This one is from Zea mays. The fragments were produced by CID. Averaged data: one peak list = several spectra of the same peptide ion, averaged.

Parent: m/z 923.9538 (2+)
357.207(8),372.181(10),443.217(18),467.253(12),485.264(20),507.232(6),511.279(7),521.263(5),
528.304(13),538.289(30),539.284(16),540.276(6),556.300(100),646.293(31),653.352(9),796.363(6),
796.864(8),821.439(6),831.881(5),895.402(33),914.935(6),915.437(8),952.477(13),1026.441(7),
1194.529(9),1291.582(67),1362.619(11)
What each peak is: y5 at 507.232, y8 at 895.402, y9 at 1026.441, y11 at 1194.529, y12 at 1291.582, y12++ at 646.293, y13 at 1362.619, y15++ at 796.363, y16++ at 831.881, b4 at 357.207, b5 at 485.264, b6 at 556.300, b7 at 653.352, b9 at 821.439, b10 at 952.477, b5-H2O at 467.253, b6-H2O at 538.289, a6 at 528.304, parent-H2O++ at 914.935, int ATQA at 372.181, b6-H2O iso1 at 539.284, y15++ iso1 at 796.864, parent-H2O++ iso1 at 915.437
Sequence: AIATQAPPAMPQYSSGEK
How sure: 99%
Formula: C80H127N21O27S | Intensity explained: 92% | Cleavages seen: 9 of 17 | Order not fixed by the main ion series: A1-I2, P8-A9, P11-Y13, S14-K18